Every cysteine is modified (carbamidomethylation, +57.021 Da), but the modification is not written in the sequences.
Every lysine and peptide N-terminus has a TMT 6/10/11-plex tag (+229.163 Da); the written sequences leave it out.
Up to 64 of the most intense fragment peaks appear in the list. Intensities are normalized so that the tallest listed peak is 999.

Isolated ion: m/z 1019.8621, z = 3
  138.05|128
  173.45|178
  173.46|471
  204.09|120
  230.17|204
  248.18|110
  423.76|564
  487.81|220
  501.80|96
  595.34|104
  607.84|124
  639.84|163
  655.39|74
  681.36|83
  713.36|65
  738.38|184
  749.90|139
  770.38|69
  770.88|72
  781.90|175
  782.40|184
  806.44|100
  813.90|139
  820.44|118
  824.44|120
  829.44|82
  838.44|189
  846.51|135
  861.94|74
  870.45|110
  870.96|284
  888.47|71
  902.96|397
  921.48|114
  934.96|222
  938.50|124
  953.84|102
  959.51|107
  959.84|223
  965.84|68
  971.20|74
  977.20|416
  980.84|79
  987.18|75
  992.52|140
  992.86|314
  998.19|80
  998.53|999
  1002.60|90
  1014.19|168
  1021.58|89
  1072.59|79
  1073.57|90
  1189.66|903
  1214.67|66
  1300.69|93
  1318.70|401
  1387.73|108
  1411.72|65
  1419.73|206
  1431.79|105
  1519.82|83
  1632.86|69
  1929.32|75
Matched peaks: y7+ 1021.58 | y9+ +PA 1189.66 | y9++ 595.34 | y10+ +E 1318.70 | y11+ +I 1431.79 | y13+ +NS 1632.86 | b4+ 846.51 | b4++ 423.76 | b6+ +GV 1002.60 | b6++ 501.80 | b8++ +M[Oxidation]E 639.84 | b9++ +M[Oxidation] 713.36 | b10++ +N 770.38 | b11++ +S 813.90 | b12++ +I 870.45 | b13++ +E 934.96 | y10-H2O+ 1300.69 | b8-CH4SO+ 1214.67 | precursor-CH4SO+++ 998.53 | precursor-NH3+++ 1014.19 | int. EPAK 655.39 | cleaved tag 230.17 | b10++ M+1 770.88
Candidate: SGKDGVM[Oxidation]EM[Oxidation]NSIEPAKETTTNV
ID confidence: 90%
Runners-up: none close
PTMs: oxidation on M7 and oxidation on M9; Molecular formula: C119[13C]12H220N29[15N]3O46S2; Calculated monoisotopic mass: 3056.5615 Da; Error: +1.0 ppm; Explained intensity: 45%; Bond coverage: 9 of 21; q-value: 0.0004; From protein: Solute carrier family 2, facilitated glucose transporter member 3 (SLC2A3, P11169); Residues: 475-496; Organism: Homo sapiens; Precursor neutral mass: 3056.564 Da

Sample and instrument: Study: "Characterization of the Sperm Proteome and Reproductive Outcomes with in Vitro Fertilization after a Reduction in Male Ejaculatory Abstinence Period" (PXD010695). organism=Homo sapiens. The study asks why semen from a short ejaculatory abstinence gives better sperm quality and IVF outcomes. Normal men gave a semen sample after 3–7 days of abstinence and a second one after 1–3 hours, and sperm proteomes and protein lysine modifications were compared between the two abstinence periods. Sample conditions: material: sperm from semen; clinical group: normal. Proteolysis: trypsin. Mass spectrometer: Orbitrap Fusion. Fragmentation method: HCD.